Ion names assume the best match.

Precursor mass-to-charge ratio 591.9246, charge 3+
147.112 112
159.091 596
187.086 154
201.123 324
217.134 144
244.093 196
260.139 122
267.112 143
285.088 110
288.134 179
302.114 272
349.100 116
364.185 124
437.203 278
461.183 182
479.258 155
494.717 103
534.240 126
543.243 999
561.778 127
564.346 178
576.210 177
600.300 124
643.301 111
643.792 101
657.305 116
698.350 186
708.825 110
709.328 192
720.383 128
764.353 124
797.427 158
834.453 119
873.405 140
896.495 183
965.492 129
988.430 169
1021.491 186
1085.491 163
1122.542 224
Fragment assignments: 147.112 (y1 +K) | 600.300 (y4 +C[+57.0215]HR) | 873.405 (y7 +GTD) | 437.203 (y7²⁺) | 988.430 (y8 +D) | 494.717 (y8²⁺) | 1085.491 (y9 +P) | 543.243 (y9²⁺) | 657.305 (y11²⁺ +DI) | 461.183 (b3 +[-17.0265]-QYW) | 576.210 (b4 +D) | 534.240 (y9-H2O²⁺) | 302.114 (int. WD) | 159.091 (immonium W)
Peptide matches: {"[-17.0265]-QYWDIPDGTDC[+57.0215]HRK": 0.99}
PTMs: cyclisation to pyroglutamate on the N-terminus and carbamidomethylation on C11 | Chemical formula: C77H108N22O25S | Calculated mass: 1772.7577 Da | Error: -3.2 ppm | Matched intensity: 47% | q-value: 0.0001 | Source protein: NADH dehydrogenase [ubiquinone] 1 alpha subcomplex subunit 11 (NDUFA11, Q86Y39) | Residues: 8-21 | Observed mass: 1772.752 Da | Order taken from the database: Q1-W3, G8-D10, C11-R13
Looks chimeric with: GADIMYTGTVDC[+57.0215]WRK [z=3] - 244.093 (b3) | 764.353 (y5) | 1021.491 (y8) | 1122.542 (y9)

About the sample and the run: Sample from Homo sapiens. Recorded for this sample: material: retinal pigment epithelium, organelle-enriched fraction; clinical group: early AMD (Minnesota Grading System stage 2). The protease here was trypsin. Recorded on Orbitrap Fusion Lumos.